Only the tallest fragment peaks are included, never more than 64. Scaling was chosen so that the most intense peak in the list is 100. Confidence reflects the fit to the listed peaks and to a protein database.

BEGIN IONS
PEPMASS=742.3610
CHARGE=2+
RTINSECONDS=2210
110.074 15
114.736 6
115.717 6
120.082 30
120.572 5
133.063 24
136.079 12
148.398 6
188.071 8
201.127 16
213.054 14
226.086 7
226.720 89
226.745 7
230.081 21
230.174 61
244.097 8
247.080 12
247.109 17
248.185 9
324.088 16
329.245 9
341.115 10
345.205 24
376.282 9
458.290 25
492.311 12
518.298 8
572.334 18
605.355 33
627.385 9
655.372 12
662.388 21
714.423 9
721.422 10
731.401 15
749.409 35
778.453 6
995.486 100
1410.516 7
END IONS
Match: (tmt)-DLFGSMDIENN
Confidence: confident
PTMs: a TMT 6/10/11-plex tag on the N-terminus | Elemental formula: C60[13C]4H99N14[15N]O23S | Precursor error: +14.2 ppm
What each peak is: [(133.06, "y_1"), (247.11, "y_2"), (345.21, "b_1"), (458.29, "b_2"), (605.36, "b_3"), (662.39, "b_4"), (749.41, "b_5"), (995.49, "b_7"), (230.08, "y_2-17"), (731.40, "b_5-18"), (721.42, "a_5"), (226.09, "int(EN-18)"), (244.10, "int(EN)"), (247.08, "int(MD)"), (120.08, "imm. F"), (230.17, "intact tag")]

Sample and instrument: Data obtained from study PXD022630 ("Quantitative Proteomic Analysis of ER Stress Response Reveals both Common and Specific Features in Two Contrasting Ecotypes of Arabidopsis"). The sample was prepared from Arabidopsis thaliana. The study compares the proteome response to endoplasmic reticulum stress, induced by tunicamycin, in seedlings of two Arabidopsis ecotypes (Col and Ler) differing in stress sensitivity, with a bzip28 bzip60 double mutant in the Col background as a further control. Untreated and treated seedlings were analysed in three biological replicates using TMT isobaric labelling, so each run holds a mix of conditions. Sample conditions: material: whole seedlings. The proteins had been digested by trypsin. Acquired on Q Exactive with HCD.